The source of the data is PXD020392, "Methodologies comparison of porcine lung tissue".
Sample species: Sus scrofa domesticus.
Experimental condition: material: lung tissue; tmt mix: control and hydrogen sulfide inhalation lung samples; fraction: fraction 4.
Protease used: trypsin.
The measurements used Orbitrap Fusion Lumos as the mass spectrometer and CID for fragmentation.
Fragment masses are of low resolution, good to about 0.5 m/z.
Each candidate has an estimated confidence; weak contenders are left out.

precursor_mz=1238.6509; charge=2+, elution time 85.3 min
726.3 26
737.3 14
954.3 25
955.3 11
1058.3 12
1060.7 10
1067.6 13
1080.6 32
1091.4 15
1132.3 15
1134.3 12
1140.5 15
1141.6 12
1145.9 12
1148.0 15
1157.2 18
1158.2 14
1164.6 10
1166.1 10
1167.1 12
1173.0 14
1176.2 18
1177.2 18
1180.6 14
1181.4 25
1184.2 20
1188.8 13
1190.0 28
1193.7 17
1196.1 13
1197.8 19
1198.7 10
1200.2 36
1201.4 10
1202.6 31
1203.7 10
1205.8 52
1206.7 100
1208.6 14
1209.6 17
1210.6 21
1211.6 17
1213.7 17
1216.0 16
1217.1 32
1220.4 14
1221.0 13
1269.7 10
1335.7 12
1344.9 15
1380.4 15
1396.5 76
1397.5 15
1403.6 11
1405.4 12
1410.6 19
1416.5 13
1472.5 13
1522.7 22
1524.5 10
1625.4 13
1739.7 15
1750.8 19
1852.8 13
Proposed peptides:
  (tmt)-IPALLNTQPVMDLDYTATDR | fairly confident
Theoretical neutral mass: 2475.2882 Da | Precursor error: -0.4 ppm | Explained intensity: 28% | Order not fixed by the main ion series: P2-L4, N6-T7, P9-V10, M11-D12, L13-D14, Y15-R20
Fragment assignments: y12+ at 1396.5, y10+ at 1200.2, b8+ at 1080.6, y6+ at 726.3, y8+ at 954.3, b12+ at 1522.7, b14+ at 1750.8, y15+ at 1739.7, y12+ 13C at 1397.5, b5+ at 737.3, y16+ at 1852.8, y19++ at 1067.6, y8+ 13C at 955.3, y13+ at 1524.5, y10+ 13C at 1201.4